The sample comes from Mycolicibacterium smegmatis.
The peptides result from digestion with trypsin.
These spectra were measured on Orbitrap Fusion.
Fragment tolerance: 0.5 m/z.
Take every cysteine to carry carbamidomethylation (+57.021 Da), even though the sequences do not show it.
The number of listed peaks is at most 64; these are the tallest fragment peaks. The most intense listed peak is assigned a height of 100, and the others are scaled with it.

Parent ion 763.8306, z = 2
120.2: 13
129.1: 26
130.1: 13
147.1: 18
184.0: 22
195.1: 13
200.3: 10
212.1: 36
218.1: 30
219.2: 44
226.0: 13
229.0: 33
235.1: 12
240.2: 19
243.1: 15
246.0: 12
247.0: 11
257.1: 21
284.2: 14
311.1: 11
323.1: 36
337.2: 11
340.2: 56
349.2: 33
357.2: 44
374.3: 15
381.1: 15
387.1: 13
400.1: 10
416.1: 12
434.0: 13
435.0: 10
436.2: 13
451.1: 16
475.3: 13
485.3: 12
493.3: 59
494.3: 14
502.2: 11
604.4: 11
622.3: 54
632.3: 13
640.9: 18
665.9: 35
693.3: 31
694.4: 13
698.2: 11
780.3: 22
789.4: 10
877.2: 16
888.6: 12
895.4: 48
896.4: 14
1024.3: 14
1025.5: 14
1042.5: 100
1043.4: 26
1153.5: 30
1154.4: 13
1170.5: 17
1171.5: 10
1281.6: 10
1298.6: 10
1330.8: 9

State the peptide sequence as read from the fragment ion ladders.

Precursor neutral mass is 1525.647 Da (m/z 763.8306, charge state 2+).

y ions, from the C-terminus, starting at water plus a proton (19.018):
y1 147.1: +128.1 = K/Q
y2 218.1: +71.0 = A
y3 349.2: +131.1 = M
y4 436.2: +87.0 = S
y5 493.3: +57.1 = G
y6 622.3: +129.0 = E
y7 693.3: +71.0 = A
y8 780.3: +87.0 = S
y9 895.4: +115.1 = D
y10 1042.5: +147.1 = F
y11 1170.5: +128.0 = K/Q
y12 1298.6: +128.1 = K/Q
How far from the last y ion to MH+? 228.1 = possibly D + L/I, or E + V, or M + P, or N + N

The b series goes from the N-terminus, and its starting value is a proton (1.007):
b2 229.0: +228.0 = possibly D + L/I, or E + V, or M + P, or N + N
b3 357.2: +128.2 = K/Q
b4 485.3: +128.1 = K/Q
b5 632.3: +147.0 = F

That gives <gap 228.0>(K/Q)(K/Q)FDSAEGSMA(K/Q); these steps do not settle the rest.

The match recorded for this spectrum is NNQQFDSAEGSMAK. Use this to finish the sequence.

Gap 228.0 -> NN (228.086)
Whole peptide: calculated 1525.647 Da, measured 1525.647.

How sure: 0.99
Interpreted peaks: y1 147.1; y2 218.1; y3 349.2; y4 436.2; y5 493.3; y6 622.3; y7 693.3; y8 780.3; y9 895.4; y10 1042.5; y11 1170.5; y12 1298.6; b2 229.0; b3 357.2; b4 485.3; b5 632.3; y1-H2O 129.1; y5-H2O 475.3; y11-NH3 1153.5; y12-NH3 1281.6; b2-NH3 212.1; b3-NH3 340.2; immonium F 120.2; y5 13C 494.3; y7 13C 694.4; y9 13C 896.4; y10 13C 1043.4; y11-NH3 13C 1154.4; y11 13C 1171.5